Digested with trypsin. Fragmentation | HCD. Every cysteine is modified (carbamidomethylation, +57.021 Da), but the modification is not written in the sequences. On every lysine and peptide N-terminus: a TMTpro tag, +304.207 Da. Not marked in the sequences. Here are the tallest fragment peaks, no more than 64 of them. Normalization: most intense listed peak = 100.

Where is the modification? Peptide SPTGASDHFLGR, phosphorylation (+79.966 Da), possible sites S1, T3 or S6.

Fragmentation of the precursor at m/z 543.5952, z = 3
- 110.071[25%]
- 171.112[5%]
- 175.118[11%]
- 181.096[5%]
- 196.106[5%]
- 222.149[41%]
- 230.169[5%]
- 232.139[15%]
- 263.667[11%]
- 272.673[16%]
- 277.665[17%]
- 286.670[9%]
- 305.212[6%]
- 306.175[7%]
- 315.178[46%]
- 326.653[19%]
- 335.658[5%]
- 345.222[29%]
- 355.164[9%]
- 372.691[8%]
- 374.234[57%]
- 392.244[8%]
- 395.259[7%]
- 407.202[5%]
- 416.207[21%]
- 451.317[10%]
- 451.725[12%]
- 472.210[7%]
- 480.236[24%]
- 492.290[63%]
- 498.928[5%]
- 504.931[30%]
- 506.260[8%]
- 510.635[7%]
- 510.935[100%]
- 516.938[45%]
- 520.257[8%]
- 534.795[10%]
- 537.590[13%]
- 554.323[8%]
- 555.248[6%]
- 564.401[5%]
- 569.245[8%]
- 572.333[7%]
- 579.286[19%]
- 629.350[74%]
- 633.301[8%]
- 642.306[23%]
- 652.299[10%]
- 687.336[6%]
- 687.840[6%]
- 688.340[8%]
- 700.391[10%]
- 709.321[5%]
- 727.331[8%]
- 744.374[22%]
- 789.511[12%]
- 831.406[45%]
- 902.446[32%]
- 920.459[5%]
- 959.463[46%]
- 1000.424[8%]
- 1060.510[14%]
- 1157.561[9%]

The modification lies on S1, hence S[Phospho]PTGASDHFLGR. Supporting ion data: y11++ at 579.286, y10 at 1060.510 and y11 at 1157.561. Fit: S1, not T3. Compatible with y9++ at 480.236, y7 at 831.406 and y9 at 959.463: S1. Not compatible: S6.

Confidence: 99%
Matched peaks:
- precursor-H3PO4+++, 510.935
- y5, 629.350
- y4, 492.290
- y9, 959.463
- y5++, 315.178
- y7, 831.406
- y8, 902.446
- y3, 345.222
- immonium H, 110.071
- y9++, 480.236
- y6, 744.374
- y7++, 416.207
- y11++, 579.286
- y2, 232.139
- y10, 1060.510
- precursor-H2O+++, 537.590
- y8++, 451.725
- y1, 175.118
- b3-H2O, 652.299
- b5-H3PO4, 700.391
- y11, 1157.561
- b4, 727.331
- b8-H3PO4++, 520.257
- b7, 1000.424
- b8++, 569.245
- y6++, 372.691
- b3-H3PO4, 572.333
- b1, 472.210
- tag ion, 305.212
- b4-H2O, 709.321
- y7-H2O++, 407.202
- LG internal, 171.112